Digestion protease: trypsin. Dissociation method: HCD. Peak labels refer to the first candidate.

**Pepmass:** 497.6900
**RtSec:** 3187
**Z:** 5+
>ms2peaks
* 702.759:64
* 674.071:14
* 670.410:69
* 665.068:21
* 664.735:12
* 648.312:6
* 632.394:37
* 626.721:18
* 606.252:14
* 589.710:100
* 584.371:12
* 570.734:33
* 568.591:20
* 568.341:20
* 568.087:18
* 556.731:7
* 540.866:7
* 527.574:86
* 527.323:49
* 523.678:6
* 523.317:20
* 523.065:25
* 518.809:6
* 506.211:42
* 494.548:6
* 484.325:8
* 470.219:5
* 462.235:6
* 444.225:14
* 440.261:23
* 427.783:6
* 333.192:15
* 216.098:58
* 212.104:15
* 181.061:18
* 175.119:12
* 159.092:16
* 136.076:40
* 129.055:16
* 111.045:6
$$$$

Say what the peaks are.
m/z 175.119: y1 +R
m/z 427.783: y7++
m/z 484.325: y8++ +L
m/z 540.866: y9++ +L
m/z 523.678: y13+++
m/z 589.710: y15+++ +PT
m/z 632.394: y16+++ +Q
m/z 670.410: y17+++ +N
m/z 702.759: y18+++ +P
m/z 216.098: b2 +SQ
m/z 568.341: y5-NH3
m/z 212.104: int(PN)
m/z 333.192: int(FGK)
m/z 136.076: imm(Y)

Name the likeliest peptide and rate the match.
SQYPNQPTRFGKLLLRLPSLR - 99%

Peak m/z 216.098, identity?
The signal at m/z 216.098 corresponds to b2, namely the first 2 residues (SQ), charge 1+.

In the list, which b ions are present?
b2.

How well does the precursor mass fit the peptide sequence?
The calculated m/z equals 497.6898; accordingly, the error equals +0.5 ppm.